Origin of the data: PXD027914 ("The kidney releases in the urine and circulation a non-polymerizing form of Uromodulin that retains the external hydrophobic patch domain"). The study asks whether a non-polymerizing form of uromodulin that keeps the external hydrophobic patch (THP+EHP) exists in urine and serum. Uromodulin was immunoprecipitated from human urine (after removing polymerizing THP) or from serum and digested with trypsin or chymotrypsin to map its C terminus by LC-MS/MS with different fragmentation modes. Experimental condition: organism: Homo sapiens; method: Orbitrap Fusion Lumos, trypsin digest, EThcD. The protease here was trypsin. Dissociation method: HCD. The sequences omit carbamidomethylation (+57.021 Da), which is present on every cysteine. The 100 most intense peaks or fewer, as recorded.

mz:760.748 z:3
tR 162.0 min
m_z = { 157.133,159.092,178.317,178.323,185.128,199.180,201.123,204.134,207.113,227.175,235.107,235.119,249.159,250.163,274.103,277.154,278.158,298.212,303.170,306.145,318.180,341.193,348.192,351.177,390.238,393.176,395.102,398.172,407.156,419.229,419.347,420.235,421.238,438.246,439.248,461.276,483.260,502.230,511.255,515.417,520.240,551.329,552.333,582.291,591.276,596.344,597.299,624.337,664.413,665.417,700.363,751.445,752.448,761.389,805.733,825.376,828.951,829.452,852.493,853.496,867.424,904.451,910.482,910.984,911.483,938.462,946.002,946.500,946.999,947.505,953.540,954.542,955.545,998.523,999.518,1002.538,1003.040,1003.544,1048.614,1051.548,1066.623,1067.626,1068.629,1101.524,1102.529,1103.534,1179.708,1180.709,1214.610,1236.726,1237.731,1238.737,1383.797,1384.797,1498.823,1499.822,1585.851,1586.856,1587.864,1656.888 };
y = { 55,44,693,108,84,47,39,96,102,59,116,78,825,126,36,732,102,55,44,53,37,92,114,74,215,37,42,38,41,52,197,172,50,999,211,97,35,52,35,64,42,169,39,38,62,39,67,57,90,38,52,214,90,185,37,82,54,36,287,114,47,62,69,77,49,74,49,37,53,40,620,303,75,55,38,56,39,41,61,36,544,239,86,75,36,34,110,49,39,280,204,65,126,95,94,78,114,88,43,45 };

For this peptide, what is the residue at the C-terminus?
Lysine, i.e. K.

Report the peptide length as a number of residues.
Residue count: 21.

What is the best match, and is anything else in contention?
YLLAYASDFGLLTTSLLPHGK (confident)

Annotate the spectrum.
204.13 is y2, 341.19 is y3, 438.25 is y4, 551.33 is y5, 664.41 is y6, 751.45 is y7, 852.49 is y8, 953.54 is y9, 1066.62 is y10, 1179.71 is y11, 1236.73 is y12, 1383.80 is y13, 1498.82 is y14, 1585.85 is y15, 1656.89 is y16, 828.95 is y16 2+, 910.48 is y17 2+, 946.00 is y18 2+, 1002.54 is y19 2+, 277.15 is b2, 390.24 is b3, 461.28 is b4, 624.34 is b5, 1101.52 is b10, 1214.61 is b11, 420.24 is y4-H2O, 1048.61 is y10-H2O, 249.16 is a2, 596.34 is a5, 157.13 is internal LA-CO, 185.13 is internal LA, 199.18 is internal LL-CO, 201.12 is internal SL, 207.11 is internal AY-CO, 227.18 is internal LL, 235.11 is internal AY, 235.12 is internal PH, 274.10 is internal ASD, 298.21 is internal LLA, 306.15 is internal AYA, 318.18 is internal FGL, 348.19 is internal LAY, 393.18 is internal AYAS, 407.16 is internal SDFG, 419.23 is internal LAYA, 250.16 is a2 M+1, 278.16 is b2 M+1, 421.24 is y4-H2O M+1, 439.25 is y4 M+1, 552.33 is y5 M+1, 665.42 is y6 M+1, 752.45 is y7 M+1, 829.45 is y16 2+ M+1, 853.50 is y8 M+1, 910.98 is y17 2+ M+1, 911.48 is y17 2+ M+2, 946.50 is y18 2+ M+1, 947.00 is y18 2+ M+2, 947.51 is y18 2+ M+3, 954.54 is y9 M+1, 955.55 is y9 M+2, 1003.04 is y19 2+ M+1, 1003.54 is y19 2+ M+2, 1067.63 is y10 M+1, 1068.63 is y10 M+2, 1102.53 is b10 M+1, 1103.53 is b10 M+2, 1180.71 is y11 M+1, 1237.73 is y12 M+1, 1238.74 is y12 M+2, 1384.80 is y13 M+1, 1499.82 is y14 M+1, 1586.86 is y15 M+1, 1587.86 is y15 M+2